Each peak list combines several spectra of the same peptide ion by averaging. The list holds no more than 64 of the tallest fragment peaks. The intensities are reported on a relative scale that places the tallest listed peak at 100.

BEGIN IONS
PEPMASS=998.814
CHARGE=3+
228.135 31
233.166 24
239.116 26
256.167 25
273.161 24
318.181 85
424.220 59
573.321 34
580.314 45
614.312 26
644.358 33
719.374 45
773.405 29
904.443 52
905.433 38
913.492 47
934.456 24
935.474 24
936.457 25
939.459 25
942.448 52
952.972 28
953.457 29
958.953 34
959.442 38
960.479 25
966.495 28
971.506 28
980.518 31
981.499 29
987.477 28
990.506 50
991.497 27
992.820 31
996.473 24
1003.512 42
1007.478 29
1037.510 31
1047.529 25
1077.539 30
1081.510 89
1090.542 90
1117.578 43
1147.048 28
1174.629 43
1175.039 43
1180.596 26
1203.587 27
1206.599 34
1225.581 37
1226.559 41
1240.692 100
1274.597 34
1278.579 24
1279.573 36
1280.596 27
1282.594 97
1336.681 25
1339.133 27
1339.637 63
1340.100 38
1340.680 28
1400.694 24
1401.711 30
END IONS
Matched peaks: {"573.321": "y5", "644.358": "y6", "773.405": "y7", "904.443": "y8", "1003.512": "y9", "1090.542": "y10", "614.312": "y11(2+)", "958.953": "y17(2+)", "1175.039": "y21(2+)", "1225.581": "y22(2+)", "1282.594": "y23(2+)", "1339.133": "y24(2+)", "318.181": "b3", "952.972": "b17(2+)", "996.473": "b18(2+)", "987.477": "b18-18(2+)", "1037.510": "b19-17(2+)", "992.820": "precursor-18(3+)", "905.433": "y8 M+1", "959.442": "y17(2+) M+1", "1339.637": "y24(2+) M+1"}
Best match: VAFINTGFLDRTGDEMHSVMEAGPMLR, probability 0.90
Modified residues: none; Elemental formula: C129H204N36O40S3; Calculated mass: 2993.4198 Da; Share of listed intensity explained: 38%; Cleavages seen: 12 of 26; From protein: Malate synthase G (glcB, P37330); Position in protein: 446-472; Protein's organism: Escherichia coli; Order not fixed by the main ion series: V1-F3, G7-D10, R11-M16, G23-R27

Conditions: In terms of species, the sample is from Escherichia coli. For these spectra the fragmentation method was HCD.